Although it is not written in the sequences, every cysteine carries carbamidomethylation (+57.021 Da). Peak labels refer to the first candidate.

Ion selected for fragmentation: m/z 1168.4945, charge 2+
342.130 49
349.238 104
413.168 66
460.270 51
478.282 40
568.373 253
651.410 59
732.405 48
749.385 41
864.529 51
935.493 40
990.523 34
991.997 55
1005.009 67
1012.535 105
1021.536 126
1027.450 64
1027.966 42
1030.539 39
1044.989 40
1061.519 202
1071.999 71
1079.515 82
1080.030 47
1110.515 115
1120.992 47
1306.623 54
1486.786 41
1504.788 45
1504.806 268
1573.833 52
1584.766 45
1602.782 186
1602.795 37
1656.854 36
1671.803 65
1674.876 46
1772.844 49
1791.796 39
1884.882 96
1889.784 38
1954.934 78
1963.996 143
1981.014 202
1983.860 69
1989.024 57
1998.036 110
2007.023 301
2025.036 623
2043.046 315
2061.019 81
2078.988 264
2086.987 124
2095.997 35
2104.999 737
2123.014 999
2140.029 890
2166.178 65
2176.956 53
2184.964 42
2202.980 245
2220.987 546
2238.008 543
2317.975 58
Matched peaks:
349.238 y(3)
460.270 y(4)-H2O
478.282 y(4)
732.405 b(7)
864.529 b(8)
1027.450 y(18)-H3PO4++
1889.784 b(17)-H3PO4
Potential peptides:
* IAAPELHK[+4.0251]GDS[+79.9663]DS[+79.9663]EEDEPTK[+4.0251]	85%
Precursor error: -0.0 ppm
Cleavages seen: 4 of 19
Order not shown by the fragments: I1-H7, G9-D16, P18-K20

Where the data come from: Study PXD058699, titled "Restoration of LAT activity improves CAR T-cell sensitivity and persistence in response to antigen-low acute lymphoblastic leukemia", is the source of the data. The material is from Homo sapiens. The enzyme used for digestion was trypsin. The experiment used Q Exactive HF-X as its mass spectrometer. Note that fragments of known charge are reported as if singly charged.